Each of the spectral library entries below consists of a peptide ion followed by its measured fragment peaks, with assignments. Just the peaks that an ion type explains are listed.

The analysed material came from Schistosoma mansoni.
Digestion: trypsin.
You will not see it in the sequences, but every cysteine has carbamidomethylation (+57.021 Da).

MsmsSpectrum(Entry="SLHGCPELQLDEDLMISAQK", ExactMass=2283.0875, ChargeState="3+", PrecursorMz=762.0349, peaks=[(173.128, 66, "a2"), (201.123, 146, "b2"), (217.081, 53, "DE-CO internal"), (217.136, 66, "LM-CO internal"), (227.102, 168, "PE internal"), (229.118, 114, "LD internal"), (242.149, 86, "LQ internal"), (245.076, 130, "DE internal"), (245.130, 81, "LM internal"), (257.161, 78, "y2-H2O"), (258.144, 206, "y2-NH3"), (275.171, 78, "y2"), (287.134, 51, "SAQ internal"), (320.170, 67, "b3-H2O"), (326.647, 62, "b6²⁺"), (338.182, 136, "b3"), (340.149, 50, "LDE-H2O internal"), (340.184, 53, "PEL internal"), (346.208, 133, "y3"), (355.119, 75, "HGC internal"), (358.161, 68, "LDE internal"), (360.103, 179, "DED internal"), (360.158, 62, "DLM internal"), (395.199, 101, "b4"), (416.215, 55, "y4-NH3"), (433.240, 571, "y4"), (473.187, 165, "LDED internal"), (527.239, 159, "a5"), (537.217, 56, "b5-H2O"), (546.326, 286, "y5"), (555.234, 578, "b5"), (677.364, 337, "y6"), (753.334, 224, "a7"), (781.328, 1000, "b7"), (790.455, 151, "y7"), (866.423, 113, "a8"), (894.411, 541, "b8"), (905.477, 149, "y8"), (1022.475, 474, "b9"), (1034.521, 128, "y9"), (1149.544, 254, "y10"), (1250.595, 70, "b11"), (1262.634, 77, "y11")])
ID confidence: very strong, 99%

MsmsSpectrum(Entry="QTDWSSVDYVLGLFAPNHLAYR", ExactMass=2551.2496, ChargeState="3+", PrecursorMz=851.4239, peaks=[(175.118, 49, "y1"), (212.103, 59, "b2-H2O"), (213.086, 52, "b2-NH3"), (230.113, 56, "b2"), (251.102, 66, "DY-CO internal"), (279.096, 87, "DY internal"), (327.130, 79, "b3-H2O"), (345.138, 44, "b3"), (378.165, 92, "VDY internal"), (389.169, 46, "SSVD internal"), (409.220, 77, "y3"), (513.206, 55, "b4-H2O"), (514.192, 106, "b4-NH3"), (522.304, 69, "y4"), (601.228, 52, "b5-NH3"), (659.363, 102, "y5"), (853.437, 76, "y7-NH3"), (870.456, 1000, "y7"), (901.370, 239, "b8-H2O"), (919.375, 52, "b8"), (941.494, 529, "y8"), (1064.432, 79, "b9-H2O"), (1082.445, 50, "b9"), (1088.563, 667, "y9"), (1163.497, 134, "b10-H2O"), (1201.644, 274, "y10"), (1241.626, 84, "y11-NH3"), (1258.666, 942, "y11"), (1333.601, 73, "b12-H2O"), (1371.752, 687, "y12"), (1470.830, 107, "y13")])
ID confidence: very strong, 99%

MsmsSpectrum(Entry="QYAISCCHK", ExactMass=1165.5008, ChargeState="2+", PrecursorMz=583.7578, peaks=[(84.045, 215, "immonium Q-NH3"), (84.081, 375, "immonium K-NH3"), (86.097, 1000, "immonium L/I"), (101.071, 175, "a1"), (110.071, 757, "immonium H"), (129.102, 771, "y1-H2O"), (130.086, 136, "y1-NH3"), (133.043, 109, "immonium C(cam)"), (136.075, 311, "immonium Y"), (147.113, 192, "y1"), (157.133, 215, "AI-CO internal"), (185.128, 66, "AI internal"), (264.133, 309, "a2"), (266.160, 169, "y2-H2O"), (270.101, 56, "CH-CO internal"), (274.118, 203, "b2-H2O"), (275.100, 87, "b2-NH3"), (284.171, 284, "y2"), (292.129, 109, "b2"), (298.096, 119, "CH internal"), (345.155, 140, "b3-H2O"), (346.136, 107, "y5²⁺"), (363.165, 127, "b3"), (408.099, 42, "SCC internal"), (444.200, 167, "y3"), (458.238, 42, "b4-H2O"), (545.158, 66, "SCCH internal"), (604.231, 133, "y4"), (673.249, 65, "y5-H2O"), (691.264, 582, "y5"), (804.347, 233, "y6"), (857.375, 54, "y7-H2O"), (875.385, 288, "y7")])
ID confidence: very strong, 99%

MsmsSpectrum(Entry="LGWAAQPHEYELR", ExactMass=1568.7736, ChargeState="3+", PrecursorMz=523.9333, peaks=[(110.071, 92, "immonium H"), (115.087, 44, "AA-CO internal"), (136.076, 49, "immonium Y"), (143.081, 57, "AA internal"), (143.118, 92, "a2"), (159.092, 528, "immonium W"), (171.113, 62, "b2"), (175.119, 162, "y1"), (200.103, 24, "AQ internal"), (216.113, 56, "GW-CO internal"), (235.120, 107, "PH internal"), (244.108, 148, "GW internal"), (258.124, 49, "WA internal"), (288.203, 172, "y2"), (315.145, 94, "GWA internal"), (386.183, 55, "GWAA internal"), (580.310, 129, "y4"), (709.352, 223, "y5"), (846.411, 179, "y6"), (926.435, 33, "y7-NH3"), (943.462, 1000, "y7"), (1054.498, 33, "y8-NH3"), (1071.528, 28, "y8"), (1142.554, 104, "y9"), (1213.598, 38, "y10")])
ID confidence: very strong, 99%